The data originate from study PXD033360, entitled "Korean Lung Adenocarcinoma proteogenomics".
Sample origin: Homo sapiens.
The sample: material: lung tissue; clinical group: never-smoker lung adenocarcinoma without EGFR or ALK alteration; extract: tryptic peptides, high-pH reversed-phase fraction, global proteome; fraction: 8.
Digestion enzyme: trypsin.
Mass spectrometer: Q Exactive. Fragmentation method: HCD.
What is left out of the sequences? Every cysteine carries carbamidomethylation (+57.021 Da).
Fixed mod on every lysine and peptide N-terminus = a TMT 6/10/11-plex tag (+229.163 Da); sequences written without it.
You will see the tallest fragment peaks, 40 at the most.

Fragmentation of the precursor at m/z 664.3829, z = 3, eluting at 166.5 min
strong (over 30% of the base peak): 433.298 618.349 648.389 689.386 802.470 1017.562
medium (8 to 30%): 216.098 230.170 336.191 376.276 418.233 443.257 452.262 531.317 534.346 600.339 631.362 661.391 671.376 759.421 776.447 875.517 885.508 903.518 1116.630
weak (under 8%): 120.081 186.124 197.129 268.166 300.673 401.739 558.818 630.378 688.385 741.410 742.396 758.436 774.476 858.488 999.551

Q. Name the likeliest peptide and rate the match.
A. GMLSAITNVVQNTGK - near certain, 99%

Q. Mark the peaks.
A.
m/z 689.39: b5
m/z 433.30: y2
m/z 802.47: b6
m/z 618.35: b4
m/z 648.39: y4
m/z 1017.56: b8
m/z 230.17: intact tag
m/z 534.35: y3
m/z 776.45: y5
m/z 759.42: y5-NH3
m/z 376.28: y1
m/z 600.34: b4-H2O
m/z 885.51: b7-H2O
m/z 875.52: y6
m/z 903.52: b7
m/z 531.32: b3
m/z 216.10: int(TN)
m/z 418.23: b2
m/z 661.39: a5
m/z 671.38: b5-H2O
m/z 631.36: y4-NH3
m/z 1116.63: b9
m/z 999.55: b8-H2O
m/z 774.48: a6
m/z 758.44: y5-H2O
m/z 630.38: y4-H2O
m/z 858.49: y6-NH3

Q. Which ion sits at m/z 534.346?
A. The signal at m/z 534.346 is annotated y3: the last 3 residues (TGK), charge 1+.

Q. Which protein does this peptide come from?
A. Protein NOXP20 (FAM114A1, Q8IWE2), residues 207 to 221.